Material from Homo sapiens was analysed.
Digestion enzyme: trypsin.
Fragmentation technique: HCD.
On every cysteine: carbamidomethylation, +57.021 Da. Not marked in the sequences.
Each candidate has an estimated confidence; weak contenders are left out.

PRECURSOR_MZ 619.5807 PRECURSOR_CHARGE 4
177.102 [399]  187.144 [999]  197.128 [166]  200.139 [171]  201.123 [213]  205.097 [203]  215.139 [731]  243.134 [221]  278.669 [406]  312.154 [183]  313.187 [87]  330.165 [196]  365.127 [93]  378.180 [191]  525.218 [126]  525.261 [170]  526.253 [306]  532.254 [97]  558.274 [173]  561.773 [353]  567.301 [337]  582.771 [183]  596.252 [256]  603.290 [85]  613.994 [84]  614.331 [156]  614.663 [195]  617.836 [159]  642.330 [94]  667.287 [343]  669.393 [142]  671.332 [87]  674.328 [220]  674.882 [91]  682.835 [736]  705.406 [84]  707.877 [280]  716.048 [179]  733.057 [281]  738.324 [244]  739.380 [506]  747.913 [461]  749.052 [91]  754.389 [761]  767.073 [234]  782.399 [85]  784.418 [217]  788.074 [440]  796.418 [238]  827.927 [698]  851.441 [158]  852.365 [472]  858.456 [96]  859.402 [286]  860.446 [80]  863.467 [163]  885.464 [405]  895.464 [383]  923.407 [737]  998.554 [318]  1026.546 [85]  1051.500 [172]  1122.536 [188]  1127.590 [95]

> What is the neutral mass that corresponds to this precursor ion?
2474.294 Da, the result of (m/z minus 1.00728) times 4.

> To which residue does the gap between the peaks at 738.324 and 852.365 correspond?
The gap amounts to 114.041; the matching residue is asparagine (N) at residue mass 114.043.

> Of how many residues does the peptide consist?
It contains 23 residues.

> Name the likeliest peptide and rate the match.
* LTDLDKAQLLEIAKANAAAM(ox)CAK, 99%

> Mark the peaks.
378.180 [y3]; 525.218 [y4]; 596.252 [y5]; 667.287 [y6]; 738.324 [y7]; 852.365 [y8]; 923.407 [y9]; 1051.500 [y10]; 526.253 [y10^2+]; 1122.536 [y11]; 561.773 [y11^2+]; 682.835 [y13^2+]; 739.380 [y14^2+]; 895.464 [y17^2+]; 716.048 [y20^3+]; 754.389 [y21^3+]; 788.074 [y22^3+]; 215.139 [b2]; 330.165 [b3]; 558.274 [b5]; 885.464 [b8]; 998.554 [b9]; 200.139 [y2-H2O]; 201.123 [y2-NH3]; 532.254 [y5-CH4SO]; 603.290 [y6-CH4SO]; 859.402 [y9-CH4SO]; 674.328 [y13-NH3^2+]; 851.441 [y16-NH3^2+]; 863.467 [y17-CH4SO^2+]; 197.128 [b2-H2O]; 312.154 [b3-H2O]; 187.144 [a2]; 243.134 [int(LE)]; 313.187 [int(AQL)]

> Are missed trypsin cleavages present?
Number missed: 2, directly after K6 and K14.

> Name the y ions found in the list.
y3, y4, y5, y6, y7, y8, y9, y10, y11, y13, y14, y17, y20, y21 and y22.

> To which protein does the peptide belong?
Protein SON (SON, P18583), residues 2050 to 2072.

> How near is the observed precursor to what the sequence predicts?
theoretical_mz=619.5791; error=+2.6 ppm.